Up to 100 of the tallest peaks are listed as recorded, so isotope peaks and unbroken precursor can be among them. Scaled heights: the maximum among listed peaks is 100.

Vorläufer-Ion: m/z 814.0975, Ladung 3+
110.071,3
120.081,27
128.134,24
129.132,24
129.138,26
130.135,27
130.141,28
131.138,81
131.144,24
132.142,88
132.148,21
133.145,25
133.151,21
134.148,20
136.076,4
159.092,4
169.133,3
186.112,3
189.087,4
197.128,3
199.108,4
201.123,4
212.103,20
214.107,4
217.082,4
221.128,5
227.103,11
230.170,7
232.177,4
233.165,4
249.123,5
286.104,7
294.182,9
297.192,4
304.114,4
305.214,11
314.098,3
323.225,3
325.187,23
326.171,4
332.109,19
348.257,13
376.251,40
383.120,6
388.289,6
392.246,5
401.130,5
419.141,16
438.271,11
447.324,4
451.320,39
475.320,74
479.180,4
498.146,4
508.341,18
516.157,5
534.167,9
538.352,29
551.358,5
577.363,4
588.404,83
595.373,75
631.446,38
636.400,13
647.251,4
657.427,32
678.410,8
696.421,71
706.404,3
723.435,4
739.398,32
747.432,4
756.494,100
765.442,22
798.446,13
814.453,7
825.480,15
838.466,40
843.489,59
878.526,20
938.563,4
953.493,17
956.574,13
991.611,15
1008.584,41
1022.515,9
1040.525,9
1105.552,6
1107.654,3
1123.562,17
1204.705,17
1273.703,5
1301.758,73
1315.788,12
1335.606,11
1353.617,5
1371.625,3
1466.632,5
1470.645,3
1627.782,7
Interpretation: [TMTpro]-AVLC[Trioxidation]VDSTDDLLFTGSK[TMTpro], probability 90%
Mods: a TMTpro tag on the N-terminus, trioxidation on C4 and a TMTpro tag on K17; Molecular formula: C93[13C]14H176N20[15N]4O37S; Precursor error: +0.3 ppm; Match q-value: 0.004; Organism: Rattus norvegicus; Order not shown by the fragments: T8-D10
Peak identities: {"120.081": "F immonium", "128.134": "tag reporter", "129.132": "tag reporter", "129.138": "tag reporter", "130.135": "tag reporter", "130.141": "tag reporter", "131.138": "tag reporter", "131.144": "tag reporter", "132.142": "tag reporter", "132.148": "tag reporter", "133.145": "tag reporter", "133.151": "tag reporter", "134.148": "tag reporter", "189.087": "int ST", "217.082": "int TD", "221.128": "int FT-CO", "249.123": "int FT", "286.104": "int DST-H2O", "304.114": "int DST", "305.214": "intact tag", "314.098": "int TDD-H2O", "332.109": "int TDD", "348.257": "a1", "376.251": "b1", "419.141": "int DSTD", "447.324": "a2", "451.320": "y1", "475.320": "b2", "479.180": "int LC[Trioxidation]VD", "538.352": "y2", "577.363": "y3-H2O", "588.404": "b3", "595.373": "y3", "678.410": "y4-H2O", "696.421": "y4", "739.398": "b4", "825.480": "y5-H2O", "838.466": "b5", "843.489": "y5", "938.563": "y6-H2O", "953.493": "b6", "956.574": "y6", "1022.515": "b7-H2O", "1040.525": "b7", "1123.562": "b8-H2O", "1353.617": "b10-H2O", "1371.625": "b10"}

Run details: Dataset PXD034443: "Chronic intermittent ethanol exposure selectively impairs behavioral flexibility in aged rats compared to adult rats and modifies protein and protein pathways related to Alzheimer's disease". Species of origin: Rattus norvegicus. The sample: material: hippocampus; time: aged (70 weeks old at start); tmt mix: ethanol gavage and water gavage rats; fraction: 23. The proteins were cleaved with trypsin. Spectra were acquired on Q Exactive HF.